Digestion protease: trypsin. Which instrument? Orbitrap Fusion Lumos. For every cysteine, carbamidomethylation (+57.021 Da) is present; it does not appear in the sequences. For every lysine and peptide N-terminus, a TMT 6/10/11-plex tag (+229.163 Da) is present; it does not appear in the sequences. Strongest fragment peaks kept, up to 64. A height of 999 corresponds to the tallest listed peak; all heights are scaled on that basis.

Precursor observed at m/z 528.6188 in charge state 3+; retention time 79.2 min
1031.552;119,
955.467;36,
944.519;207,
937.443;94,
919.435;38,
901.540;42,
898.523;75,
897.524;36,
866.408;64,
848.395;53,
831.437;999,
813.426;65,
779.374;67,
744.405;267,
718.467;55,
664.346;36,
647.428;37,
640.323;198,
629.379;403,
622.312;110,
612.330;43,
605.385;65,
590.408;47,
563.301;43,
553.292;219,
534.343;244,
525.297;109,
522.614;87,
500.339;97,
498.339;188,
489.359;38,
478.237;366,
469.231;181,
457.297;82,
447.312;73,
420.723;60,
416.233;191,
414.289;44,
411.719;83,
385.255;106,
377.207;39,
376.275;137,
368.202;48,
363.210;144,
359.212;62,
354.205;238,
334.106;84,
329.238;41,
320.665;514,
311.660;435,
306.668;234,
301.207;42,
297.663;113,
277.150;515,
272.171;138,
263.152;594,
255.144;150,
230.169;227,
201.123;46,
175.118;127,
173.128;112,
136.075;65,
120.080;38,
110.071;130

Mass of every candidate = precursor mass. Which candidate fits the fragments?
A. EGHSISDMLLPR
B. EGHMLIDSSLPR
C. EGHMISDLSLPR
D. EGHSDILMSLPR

EGHSISDMLLPR, listed as A. Tally of matched b and y ions: 19 for A, 8 for B, 8 for C and 11 for D.

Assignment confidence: 0.99
Peak labels: 175.118 y1, 272.171 y2, 385.255 y3, 498.339 y4, 629.379 y5, 744.405 y6, 831.437 y7, 944.519 y8, 1031.552 y9, 359.212 b1, 416.233 b2, 553.292 b3, 277.150 b3^2, 640.323 b4, 320.665 b4^2, 377.207 b5^2, 420.723 b6^2, 955.467 b7, 478.237 b7^2, 255.144 y2-17, 813.426 y7-18, 622.312 b4-18, 311.660 b4-18^2, 368.202 b5-18^2, 411.719 b6-18^2, 469.231 b7-18^2, 525.297 a3, 612.330 a4, 522.614 parent-18^3, 173.128 SI-28 internal, 201.123 SI internal, 334.106 SDM internal, 110.071 imm(H), 230.169 tag ion